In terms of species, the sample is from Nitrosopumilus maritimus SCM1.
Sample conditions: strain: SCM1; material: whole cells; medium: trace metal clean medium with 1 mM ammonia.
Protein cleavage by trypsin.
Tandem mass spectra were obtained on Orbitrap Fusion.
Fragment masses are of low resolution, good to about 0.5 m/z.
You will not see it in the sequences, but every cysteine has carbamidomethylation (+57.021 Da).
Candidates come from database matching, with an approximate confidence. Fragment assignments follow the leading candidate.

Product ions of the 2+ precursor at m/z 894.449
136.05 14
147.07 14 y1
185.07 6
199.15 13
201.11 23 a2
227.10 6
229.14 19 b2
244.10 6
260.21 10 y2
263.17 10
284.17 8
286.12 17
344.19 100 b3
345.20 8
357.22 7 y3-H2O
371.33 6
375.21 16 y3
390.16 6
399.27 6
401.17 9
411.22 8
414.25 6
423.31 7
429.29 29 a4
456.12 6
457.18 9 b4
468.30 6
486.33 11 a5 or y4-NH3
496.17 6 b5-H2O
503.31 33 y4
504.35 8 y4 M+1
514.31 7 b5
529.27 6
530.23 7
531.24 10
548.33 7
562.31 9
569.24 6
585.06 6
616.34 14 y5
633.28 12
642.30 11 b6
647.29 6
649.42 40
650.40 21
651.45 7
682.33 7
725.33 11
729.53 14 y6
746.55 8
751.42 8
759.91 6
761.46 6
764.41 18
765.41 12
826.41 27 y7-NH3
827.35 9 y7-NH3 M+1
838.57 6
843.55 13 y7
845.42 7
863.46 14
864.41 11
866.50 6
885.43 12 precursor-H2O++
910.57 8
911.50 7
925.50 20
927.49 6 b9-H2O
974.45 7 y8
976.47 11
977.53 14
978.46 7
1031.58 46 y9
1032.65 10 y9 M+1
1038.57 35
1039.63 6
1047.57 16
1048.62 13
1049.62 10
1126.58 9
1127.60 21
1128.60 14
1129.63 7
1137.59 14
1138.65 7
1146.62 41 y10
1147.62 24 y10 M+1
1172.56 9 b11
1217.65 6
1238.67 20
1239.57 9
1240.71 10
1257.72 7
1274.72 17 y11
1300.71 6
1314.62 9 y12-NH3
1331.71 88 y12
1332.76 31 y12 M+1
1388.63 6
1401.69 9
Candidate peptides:
1. LDDIGQDGMNLIQDIK (prob. 0.99)
PTMs: none | Chemical formula: C75H126N20O28S | Cleavages seen: 14 of 15 | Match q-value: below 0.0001 | Taxon: Nitrosopumilus maritimus